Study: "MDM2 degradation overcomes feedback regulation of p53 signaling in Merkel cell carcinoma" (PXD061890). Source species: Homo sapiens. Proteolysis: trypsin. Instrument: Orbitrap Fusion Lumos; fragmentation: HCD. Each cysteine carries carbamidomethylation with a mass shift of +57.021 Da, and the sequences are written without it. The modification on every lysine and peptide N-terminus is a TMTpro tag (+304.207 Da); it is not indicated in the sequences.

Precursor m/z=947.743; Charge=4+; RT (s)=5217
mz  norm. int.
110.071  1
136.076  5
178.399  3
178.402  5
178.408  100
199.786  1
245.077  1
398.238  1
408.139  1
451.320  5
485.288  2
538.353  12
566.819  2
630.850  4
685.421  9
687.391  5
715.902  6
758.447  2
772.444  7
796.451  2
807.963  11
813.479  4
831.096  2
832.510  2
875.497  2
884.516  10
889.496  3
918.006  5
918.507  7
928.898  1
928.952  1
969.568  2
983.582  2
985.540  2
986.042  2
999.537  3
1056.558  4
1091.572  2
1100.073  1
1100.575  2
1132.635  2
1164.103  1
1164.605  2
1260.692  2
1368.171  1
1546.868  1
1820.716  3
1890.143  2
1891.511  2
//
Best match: LLAETHYQLGLAYGYNSQYDEAVAQFSK [99%]
Share of listed intensity explained: 48%; Backbone bonds with an ion: 20 of 27; Protein: Nuclear autoantigenic sperm protein (NASP, P49321); Order not fixed by the main ion series: L1-T5, Y19-A22
Identified fragments: 538.353 [y2]; 807.963 [b12^2]; 884.516 [y5]; 685.421 [y3]; 918.507 [b14^2 M+1]; 772.444 [b11^2]; 715.902 [b10^2]; 687.391 [b9^2]; 918.006 [b14^2]; 451.320 [y1]; 136.076 [Y immonium]; 630.850 [b8^2]; 813.479 [y4]; 1056.558 [b16^2]; 889.496 [b13^2]; 999.537 [b15^2]; 485.288 [b6^2]; 1100.575 [b17^2 M+1]; 1164.605 [b18^2 M+1]; 983.582 [y6]; 1260.692 [b8]; 796.451 [y4-NH3]; 832.510 [b5]; 566.819 [b7^2]; 1132.635 [b7]; 969.568 [b6]; 245.077 [internal-DE]; 1100.073 [b17^2]; 408.139 [internal-YDE]; 1164.103 [b18^2]; 110.071 [H immonium]; 398.238 [y4-H2O^2]